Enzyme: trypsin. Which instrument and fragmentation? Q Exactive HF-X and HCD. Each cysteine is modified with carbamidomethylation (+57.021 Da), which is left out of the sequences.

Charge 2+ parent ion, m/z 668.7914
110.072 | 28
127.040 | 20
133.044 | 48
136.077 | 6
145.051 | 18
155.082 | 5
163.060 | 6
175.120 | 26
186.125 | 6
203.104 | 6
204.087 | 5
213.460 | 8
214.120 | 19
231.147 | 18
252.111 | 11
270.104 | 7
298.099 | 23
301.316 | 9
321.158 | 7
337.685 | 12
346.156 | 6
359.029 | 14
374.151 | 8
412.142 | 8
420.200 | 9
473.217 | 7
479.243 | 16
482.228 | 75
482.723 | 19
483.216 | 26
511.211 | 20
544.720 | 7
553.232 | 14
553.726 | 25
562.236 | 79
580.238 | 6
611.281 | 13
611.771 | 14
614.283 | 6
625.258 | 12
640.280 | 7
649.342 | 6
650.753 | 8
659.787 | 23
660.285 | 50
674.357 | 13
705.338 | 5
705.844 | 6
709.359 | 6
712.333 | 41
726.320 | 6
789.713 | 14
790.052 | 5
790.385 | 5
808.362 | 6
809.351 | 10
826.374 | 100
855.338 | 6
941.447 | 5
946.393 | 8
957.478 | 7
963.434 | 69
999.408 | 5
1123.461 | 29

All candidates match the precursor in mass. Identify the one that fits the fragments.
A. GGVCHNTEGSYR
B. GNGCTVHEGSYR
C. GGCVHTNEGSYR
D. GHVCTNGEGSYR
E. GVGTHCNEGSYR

A, peptide GGVCHNTEGSYR. b and y ions that find a matching peak: 15 for A, 6 for B, 11 for C, 6 for D and 9 for E.

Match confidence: confident, 99%
Fragment matches: 826.374 y7, 562.236 y9++, 482.228 y8++, 963.434 y8, 660.285 precursor-NH3++, 133.044 immonium C(cam), 712.333 y6, 1123.461 y9, 110.072 immonium H, 483.216 a5, 175.120 y1, 553.726 y9-NH3++, 298.099 internal CH, 659.787 precursor-H2O++, 511.211 b5, 214.120 b3, 611.771 y10++, 553.232 y9-H2O++, 611.281 y5, 625.258 b6, 252.111 internal HN, 809.351 y7-NH3, 412.142 internal CHN, 374.151 b4, 473.217 y8-H2O++, 270.104 internal CH-CO, 640.280 y11++, 321.158 y2-NH3, 346.156 a4, 855.338 b8, 136.077 immonium Y, 186.125 a3, 808.362 y7-H2O, 999.408 b10